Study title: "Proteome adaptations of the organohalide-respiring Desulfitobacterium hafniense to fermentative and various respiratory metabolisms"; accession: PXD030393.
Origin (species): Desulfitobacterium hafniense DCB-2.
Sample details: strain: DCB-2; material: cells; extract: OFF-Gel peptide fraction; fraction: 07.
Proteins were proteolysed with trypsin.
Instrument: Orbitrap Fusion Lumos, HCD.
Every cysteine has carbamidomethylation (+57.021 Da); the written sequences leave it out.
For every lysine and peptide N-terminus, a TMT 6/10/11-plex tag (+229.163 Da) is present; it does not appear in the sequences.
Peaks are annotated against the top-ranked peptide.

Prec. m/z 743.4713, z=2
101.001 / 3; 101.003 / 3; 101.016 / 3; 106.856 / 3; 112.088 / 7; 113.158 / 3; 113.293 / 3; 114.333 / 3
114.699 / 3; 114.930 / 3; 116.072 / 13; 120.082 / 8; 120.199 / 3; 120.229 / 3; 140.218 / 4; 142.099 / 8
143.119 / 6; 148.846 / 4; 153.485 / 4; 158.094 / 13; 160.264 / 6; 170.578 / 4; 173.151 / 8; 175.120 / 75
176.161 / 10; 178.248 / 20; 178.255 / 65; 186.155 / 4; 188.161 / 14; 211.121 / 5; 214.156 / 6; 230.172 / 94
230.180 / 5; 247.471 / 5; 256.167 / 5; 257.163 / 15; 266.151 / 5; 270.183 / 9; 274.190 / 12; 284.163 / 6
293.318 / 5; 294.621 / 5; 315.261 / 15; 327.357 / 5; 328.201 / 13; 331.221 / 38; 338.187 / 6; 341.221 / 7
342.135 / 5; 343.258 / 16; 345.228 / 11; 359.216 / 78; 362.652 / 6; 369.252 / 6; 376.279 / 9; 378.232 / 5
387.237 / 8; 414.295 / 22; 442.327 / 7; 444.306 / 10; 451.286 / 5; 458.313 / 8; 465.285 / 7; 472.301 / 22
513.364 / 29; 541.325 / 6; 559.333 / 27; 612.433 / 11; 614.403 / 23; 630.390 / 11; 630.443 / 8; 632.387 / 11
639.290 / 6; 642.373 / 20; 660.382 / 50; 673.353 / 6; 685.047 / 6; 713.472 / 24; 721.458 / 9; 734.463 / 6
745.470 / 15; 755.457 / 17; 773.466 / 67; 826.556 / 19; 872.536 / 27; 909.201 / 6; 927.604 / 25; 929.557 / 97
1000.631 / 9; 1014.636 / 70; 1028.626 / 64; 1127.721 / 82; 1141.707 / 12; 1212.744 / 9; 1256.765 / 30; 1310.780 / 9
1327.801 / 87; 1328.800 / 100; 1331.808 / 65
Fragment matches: {"112.09": "imm(R-NH3)", "158.09": "y1-NH3", "175.12": "y1", "230.17": "tag ion", "256.17": "internal VGV", "257.16": "y2-NH3", "270.18": "internal IVG", "274.19": "y2", "328.20": "y3-NH3", "331.22": "a1", "341.22": "internal GVIA", "345.23": "y3", "359.22": "b1", "369.25": "internal IVGV", "444.31": "a2", "458.31": "y4", "472.30": "b2", "541.33": "b3-H2O", "559.33": "b3", "614.40": "y6", "632.39": "a4", "642.37": "b4-H2O", "660.38": "b4", "713.47": "y7", "734.46": "precursor-H2O++", "745.47": "a5", "755.46": "b5-H2O", "773.47": "b5", "826.56": "y8", "872.54": "b6", "927.60": "y9", "929.56": "b7", "1000.63": "a8", "1014.64": "y10", "1028.63": "b8", "1127.72": "y11", "1141.71": "b9", "1212.74": "b10"}
Putative peptide: ELSTIVGVIAVR 99%
Modifications: only the fixed ones
Molecular formula: C64[13C]4H121N16[15N]O19
Theoretical neutral mass: 1484.9129 Da
Mass error: +10.2 ppm
Bonds covered: 11 of 11
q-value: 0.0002
Protein: Major facilitator superfamily MFS_1 (Dhaf_0817, B8FWZ4)
Position in protein: 218-229
Neutral mass: 1484.928 Da
Order not fixed by the main ion series: none